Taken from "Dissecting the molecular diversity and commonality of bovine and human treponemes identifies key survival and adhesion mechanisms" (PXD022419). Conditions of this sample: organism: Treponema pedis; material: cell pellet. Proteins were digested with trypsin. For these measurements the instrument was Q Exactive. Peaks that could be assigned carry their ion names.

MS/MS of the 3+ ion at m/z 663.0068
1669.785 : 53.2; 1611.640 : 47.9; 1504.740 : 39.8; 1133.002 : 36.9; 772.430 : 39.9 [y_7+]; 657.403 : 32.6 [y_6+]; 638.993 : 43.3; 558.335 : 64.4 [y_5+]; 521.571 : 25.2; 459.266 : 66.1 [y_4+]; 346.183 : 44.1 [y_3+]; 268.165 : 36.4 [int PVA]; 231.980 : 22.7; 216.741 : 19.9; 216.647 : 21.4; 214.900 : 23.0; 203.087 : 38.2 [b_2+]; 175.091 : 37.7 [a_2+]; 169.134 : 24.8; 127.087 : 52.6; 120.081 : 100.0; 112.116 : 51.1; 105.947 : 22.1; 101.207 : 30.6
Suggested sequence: AMSPVAVMIDEADVVLGNR
Probability: 90%
Modified residues: none | Chemical formula: C84H143N23O28S2 | Calculated mass: 1985.9914 Da | Share of listed intensity explained: 37% | Cleavages seen: 6 of 18 | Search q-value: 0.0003 | Measured neutral mass: 1985.999 Da | Order taken from the database: A1-M2, S3-A12, G17-R19